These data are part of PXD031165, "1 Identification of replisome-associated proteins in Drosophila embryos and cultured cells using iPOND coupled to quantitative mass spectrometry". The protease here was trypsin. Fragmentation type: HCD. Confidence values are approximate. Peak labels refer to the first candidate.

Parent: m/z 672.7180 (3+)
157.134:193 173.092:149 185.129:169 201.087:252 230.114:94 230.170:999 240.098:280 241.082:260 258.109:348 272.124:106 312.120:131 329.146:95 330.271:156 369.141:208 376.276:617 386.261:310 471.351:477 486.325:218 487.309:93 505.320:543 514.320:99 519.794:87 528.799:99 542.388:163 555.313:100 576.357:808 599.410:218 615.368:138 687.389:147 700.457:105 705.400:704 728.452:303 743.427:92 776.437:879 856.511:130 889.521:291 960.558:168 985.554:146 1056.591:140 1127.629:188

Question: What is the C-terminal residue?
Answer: K (lysine).

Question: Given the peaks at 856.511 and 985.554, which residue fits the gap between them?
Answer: They sit 129.043 apart, and that matches glutamate (E) (residue mass 129.043).

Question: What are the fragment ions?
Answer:
376.276: y1
505.320: y2
576.357: y3
705.400: y4
776.437: y5
889.521: y6
960.558: y7
471.351: b2
599.410: b3
728.452: b4
856.511: b5
985.554: b6
1056.591: b7
528.799: b7(2+)
1127.629: b8
487.309: y2-H2O
687.389: y4-H2O
519.794: b7-H2O(2+)
555.313: b8-H2O(2+)
700.457: a4
157.134: int AL-CO
173.092: int EA-CO
185.129: int AL
201.087: int EA
230.114: int QE-CO
240.098: int QE-H2O
258.109: int QE
272.124: int EAA
329.146: int QEA
486.325: int K[+229.1629]Q
615.368: int K[+229.1629]QE
743.427: int K[+229.1629]QEQ
230.170: intact tag

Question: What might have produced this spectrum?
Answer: LK[+229.1629]QEQEAALAEAEK[+229.1629]
Confidence: 99%